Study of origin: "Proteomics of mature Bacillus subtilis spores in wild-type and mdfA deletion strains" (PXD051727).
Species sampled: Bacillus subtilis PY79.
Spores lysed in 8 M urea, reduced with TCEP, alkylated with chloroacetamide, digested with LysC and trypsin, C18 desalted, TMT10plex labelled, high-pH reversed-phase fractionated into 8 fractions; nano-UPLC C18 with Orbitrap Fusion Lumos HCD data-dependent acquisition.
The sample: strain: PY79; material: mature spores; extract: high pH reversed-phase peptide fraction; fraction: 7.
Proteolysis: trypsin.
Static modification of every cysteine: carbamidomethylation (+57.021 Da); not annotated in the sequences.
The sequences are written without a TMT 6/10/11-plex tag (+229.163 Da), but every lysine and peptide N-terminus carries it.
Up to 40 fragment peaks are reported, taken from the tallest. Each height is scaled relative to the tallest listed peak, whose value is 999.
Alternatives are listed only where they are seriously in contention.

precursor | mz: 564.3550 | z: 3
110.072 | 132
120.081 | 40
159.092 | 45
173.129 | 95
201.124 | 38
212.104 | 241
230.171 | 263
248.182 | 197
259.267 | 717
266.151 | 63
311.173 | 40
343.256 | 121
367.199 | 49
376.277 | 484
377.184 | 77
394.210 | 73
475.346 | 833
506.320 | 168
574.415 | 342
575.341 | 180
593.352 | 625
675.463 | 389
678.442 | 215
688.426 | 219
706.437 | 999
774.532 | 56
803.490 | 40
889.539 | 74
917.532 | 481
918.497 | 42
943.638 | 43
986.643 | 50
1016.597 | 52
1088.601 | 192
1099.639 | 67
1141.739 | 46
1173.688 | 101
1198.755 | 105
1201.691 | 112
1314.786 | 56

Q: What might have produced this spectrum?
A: LYSLPNVTVVK
Estimated probability: 0.99

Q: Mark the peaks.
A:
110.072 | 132 ?
120.081 | 40 ?
159.092 | 45 ?
173.129 | 95 SL-CO internal
201.124 | 38 SL internal
212.104 | 241 PN internal
230.171 | 263 cleaved tag
248.182 | 197 ?
259.267 | 717 ?
266.151 | 63 ?
311.173 | 40 PNV internal
343.256 | 121 b1
367.199 | 49 ?
376.277 | 484 y1
377.184 | 77 ?
394.210 | 73 ?
475.346 | 833 y2
506.320 | 168 b2
574.415 | 342 y3
575.341 | 180 b3-H2O
593.352 | 625 b3
675.463 | 389 y4
678.442 | 215 a4
688.426 | 219 b4-H2O
706.437 | 999 b4
774.532 | 56 y5
803.490 | 40 b5
889.539 | 74 a6
917.532 | 481 b6
918.497 | 42 ?
943.638 | 43 ?
986.643 | 50 ?
1016.597 | 52 b7
1088.601 | 192 ?
1099.639 | 67 b8-H2O
1141.739 | 46 ?
1173.688 | 101 ?
1198.755 | 105 ?
1201.691 | 112 ?
1314.786 | 56 ?